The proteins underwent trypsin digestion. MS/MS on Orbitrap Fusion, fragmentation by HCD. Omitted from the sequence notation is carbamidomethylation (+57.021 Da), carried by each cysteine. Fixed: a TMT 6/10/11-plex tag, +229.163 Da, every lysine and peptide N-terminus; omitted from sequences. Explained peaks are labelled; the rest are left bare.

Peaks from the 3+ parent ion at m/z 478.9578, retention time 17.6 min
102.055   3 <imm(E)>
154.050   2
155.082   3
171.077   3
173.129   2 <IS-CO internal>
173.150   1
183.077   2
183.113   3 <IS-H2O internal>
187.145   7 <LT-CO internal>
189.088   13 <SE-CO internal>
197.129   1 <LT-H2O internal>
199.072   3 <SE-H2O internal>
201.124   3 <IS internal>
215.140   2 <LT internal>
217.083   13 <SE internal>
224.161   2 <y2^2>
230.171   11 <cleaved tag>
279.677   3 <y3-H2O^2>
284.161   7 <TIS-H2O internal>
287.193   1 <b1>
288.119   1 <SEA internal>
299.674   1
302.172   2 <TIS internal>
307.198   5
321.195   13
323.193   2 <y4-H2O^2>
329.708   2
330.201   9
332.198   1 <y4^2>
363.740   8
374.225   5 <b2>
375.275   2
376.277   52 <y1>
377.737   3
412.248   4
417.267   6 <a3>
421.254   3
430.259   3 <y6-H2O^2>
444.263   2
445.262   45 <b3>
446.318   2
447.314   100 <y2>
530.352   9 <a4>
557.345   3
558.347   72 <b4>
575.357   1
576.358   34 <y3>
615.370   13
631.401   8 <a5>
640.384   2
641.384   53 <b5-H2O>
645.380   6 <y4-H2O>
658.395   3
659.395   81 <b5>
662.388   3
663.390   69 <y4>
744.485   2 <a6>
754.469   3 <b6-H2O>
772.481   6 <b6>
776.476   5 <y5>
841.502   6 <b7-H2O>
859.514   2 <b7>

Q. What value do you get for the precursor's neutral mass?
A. Subtract 1.00728 from the m/z and multiply the result by 3: 1433.852 Da.

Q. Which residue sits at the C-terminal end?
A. K = lysine.

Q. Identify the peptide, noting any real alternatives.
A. GSALTISEAK
How sure: 99%